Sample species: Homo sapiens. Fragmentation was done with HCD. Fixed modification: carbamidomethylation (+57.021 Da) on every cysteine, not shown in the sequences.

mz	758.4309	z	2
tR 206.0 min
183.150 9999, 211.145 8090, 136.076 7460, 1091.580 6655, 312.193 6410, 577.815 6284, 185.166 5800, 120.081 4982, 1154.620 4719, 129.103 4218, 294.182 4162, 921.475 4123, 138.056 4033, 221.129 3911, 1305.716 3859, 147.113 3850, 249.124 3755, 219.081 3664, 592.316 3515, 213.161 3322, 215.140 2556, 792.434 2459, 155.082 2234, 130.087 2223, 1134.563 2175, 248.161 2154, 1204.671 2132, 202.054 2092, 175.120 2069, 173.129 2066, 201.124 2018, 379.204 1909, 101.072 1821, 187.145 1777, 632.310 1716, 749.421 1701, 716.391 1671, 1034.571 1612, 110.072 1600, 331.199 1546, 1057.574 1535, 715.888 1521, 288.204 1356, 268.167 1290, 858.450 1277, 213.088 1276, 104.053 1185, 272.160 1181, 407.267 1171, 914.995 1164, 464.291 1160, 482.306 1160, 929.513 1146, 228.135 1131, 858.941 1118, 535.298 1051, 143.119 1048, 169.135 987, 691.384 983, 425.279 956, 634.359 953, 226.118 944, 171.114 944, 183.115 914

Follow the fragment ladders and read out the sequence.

The 2+ precursor ion, m/z 758.4309, has neutral mass 1514.847 Da.

y-ion ladder, read starting at the C-terminus, from H2O plus a proton (19.018):
y1 147.113: +128.095 = K
y2 248.161: +101.048 = T
y3 379.204: +131.043 = M
y ion 535.298: +156.094 = a gap that may be R, or G + V (this step gives no order)
y ion 592.316: +57.018 = G
y ion 691.384: +99.068 = V
y ion 792.434: +101.050 = T
y ion 921.475: +129.041 = E
y ion 1034.571: +113.096 = L/I
y ion 1091.580: +57.009 = G
y ion 1204.671: +113.091 = L/I
y ion 1305.716: +101.045 = T
From the last y ion up to MH+: 210.14 = a gap that may be L/I + P (this step gives no order)

b ions read from the N-terminal end; the starting point is a proton (1.007):
b2 211.145: +210.138 = a gap that may be L/I + P (this step gives no order)
b3 312.193: +101.048 = T
b4 425.279: +113.086 = L/I
b5 482.306: +57.027 = G

Sequence with mass gaps: <gap 210.138>TLGLETVG<gap 156.094>MTK. L = Leu or Ile.

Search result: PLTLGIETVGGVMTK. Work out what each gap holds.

210.138 Da is PL, whose residues add up to 210.137.
156.094 Da is GV, whose residues add up to 156.090.
Calculated mass 1514.838 Da; observed 1514.847 Da.

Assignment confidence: 0.99
Fragment assignments:
104.053: imm M
129.103: y1-H2O
130.087: y1-NH3
143.119: internal LG-CO
147.113: y1
171.114: internal LG
173.129: internal TV-CO
183.115: internal TV-H2O
183.150: a2
187.145: internal LT-CO
201.124: internal TV
211.145: b2
215.140: internal LT
248.161: y2
272.160: internal TLG
294.182: b3-H2O
312.193: b3
379.204: y3
407.267: b4-H2O
425.279: b4
464.291: b5-H2O
482.306: b5
535.298: y5
592.316: y6
691.384: y7
749.421: parent-H2O²⁺
792.434: y8
921.475: y9
1034.571: y10
1091.580: y11
1204.671: y12
1305.716: y13